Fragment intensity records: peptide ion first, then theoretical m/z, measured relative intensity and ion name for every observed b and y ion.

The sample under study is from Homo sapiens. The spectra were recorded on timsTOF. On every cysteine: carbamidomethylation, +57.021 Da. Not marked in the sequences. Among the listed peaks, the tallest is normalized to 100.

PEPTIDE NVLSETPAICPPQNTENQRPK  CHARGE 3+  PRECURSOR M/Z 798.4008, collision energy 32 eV
327.203	38	b3
414.235	57	b4
543.277	16	b5
644.325	43	b6
654.836	75	y11^2+
734.852	66	y12^2+
812.415	29	b8
872.458	41	y7
875.439	100	y15^2+
925.963	33	y16^2+
990.484	43	y17^2+
1034.000	43	y18^2+
1090.542	63	y19^2+
1308.666	31	y11

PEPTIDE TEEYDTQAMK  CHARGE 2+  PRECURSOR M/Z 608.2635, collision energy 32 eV
231.098	49	b2
278.153	82	y2
349.190	48	y3
360.140	83	b3
523.203	76	b4
693.324	71	y6
856.387	100	y7
985.430	57	y8

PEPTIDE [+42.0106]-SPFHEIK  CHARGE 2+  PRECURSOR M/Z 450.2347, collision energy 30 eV
227.103	43	b2
260.197	24	y2
374.171	100	b3
511.230	18	b4
640.273	51	b5
753.357	17	b6
770.420	16	y6

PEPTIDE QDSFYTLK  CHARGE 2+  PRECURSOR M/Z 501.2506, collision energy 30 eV
260.197	100	y2
361.245	79	y3
524.308	74	y4
641.257	53	b5
671.376	92	y5
758.408	84	y6
873.435	94	y7

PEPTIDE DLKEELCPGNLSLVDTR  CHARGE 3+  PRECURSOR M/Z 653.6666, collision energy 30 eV
276.167	13	y2
391.194	20	y3
444.710	38	b7^2+
486.256	24	b4
490.262	33	y4
536.293	27	y10^2+
578.769	10	b10^2+
603.346	19	y5
615.298	48	b5
616.309	65	y11^2+
635.311	27	b11^2+
690.378	100	y6
728.383	17	b6
737.372	42	y13^2+
801.893	17	y14^2+
803.462	18	y7
842.417	38	b15^2+
888.413	24	b7
917.505	41	y8
974.527	22	y9
985.466	14	b8
1071.579	23	y10
1156.530	12	b10

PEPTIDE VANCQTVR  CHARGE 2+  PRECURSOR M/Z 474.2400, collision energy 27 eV
375.235	100	y3
445.186	27	b4
503.294	61	y4
573.245	58	b5
663.324	100	y5
777.367	78	y6
848.404	57	y7

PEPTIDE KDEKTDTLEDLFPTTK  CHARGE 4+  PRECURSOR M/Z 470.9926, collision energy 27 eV
349.208	54	y3
409.698	33	b7^2+
446.261	83	y4
466.240	47	b8^2+
530.761	39	b9^2+
588.275	100	b10^2+
593.329	43	y5
717.341	40	b6
718.351	60	b12^2+
1060.516	18	b9
1175.543	27	b10

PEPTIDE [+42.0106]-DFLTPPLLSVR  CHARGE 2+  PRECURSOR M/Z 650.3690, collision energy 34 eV
305.113	29	b2
361.219	21	y3
418.197	11	b3
474.303	31	y4
519.245	23	b4
587.388	13	y5
684.440	38	y6
781.493	100	y7
882.541	14	y8
995.625	17	y9

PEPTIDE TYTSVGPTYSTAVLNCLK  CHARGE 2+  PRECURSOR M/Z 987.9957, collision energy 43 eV
420.228	68	y3
453.198	33	b4
534.270	71	y4
552.266	46	b5
609.288	32	b6
647.354	100	y5
817.460	33	y7
970.452	64	b9
1269.651	41	y11
1366.703	65	y12
1423.725	25	y13

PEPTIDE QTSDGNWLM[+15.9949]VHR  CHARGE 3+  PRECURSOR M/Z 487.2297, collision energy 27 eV
312.178	25	y2
411.246	71	y3
514.758	100	y8^2+
558.282	17	y4
666.312	42	y11^2+
671.366	19	y5

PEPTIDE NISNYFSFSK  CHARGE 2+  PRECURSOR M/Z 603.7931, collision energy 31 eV
381.213	31	y3
468.245	19	y4
592.273	42	b5
615.314	77	y5
778.377	36	y6
892.420	50	y7
979.452	100	y8
1092.536	13	y9